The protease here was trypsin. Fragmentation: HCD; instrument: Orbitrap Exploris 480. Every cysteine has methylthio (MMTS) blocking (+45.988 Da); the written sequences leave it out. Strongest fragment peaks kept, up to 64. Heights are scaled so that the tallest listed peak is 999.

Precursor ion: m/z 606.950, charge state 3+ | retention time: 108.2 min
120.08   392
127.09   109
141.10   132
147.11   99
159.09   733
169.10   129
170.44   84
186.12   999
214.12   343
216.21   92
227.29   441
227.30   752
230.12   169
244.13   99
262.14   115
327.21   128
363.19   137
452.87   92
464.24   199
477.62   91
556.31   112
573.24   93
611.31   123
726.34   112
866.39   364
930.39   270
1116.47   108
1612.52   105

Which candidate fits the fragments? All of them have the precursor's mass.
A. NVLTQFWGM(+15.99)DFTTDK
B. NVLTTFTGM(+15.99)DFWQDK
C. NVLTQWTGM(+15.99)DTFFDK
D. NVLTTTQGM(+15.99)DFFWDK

The answer is NVLTQFWGM(+15.99)DFTTDK, option A. b and y ions that find a matching peak: 11 for A, 4 for B, 5 for C and 4 for D.

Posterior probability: 0.99
Labelled peaks: imm(F) 120.08 | y1 147.11 | imm(W) 159.09 | a2 186.12 | b2 214.12 | internal-TQ 230.12 | y2-H2O 244.13 | y2 262.14 | b3 327.21 | y3 363.19 | y4 464.24 | b5 556.31 | y5 611.31 | y6 726.34 | y8-CH4SO 866.39 | y8 930.39 | y9 1116.47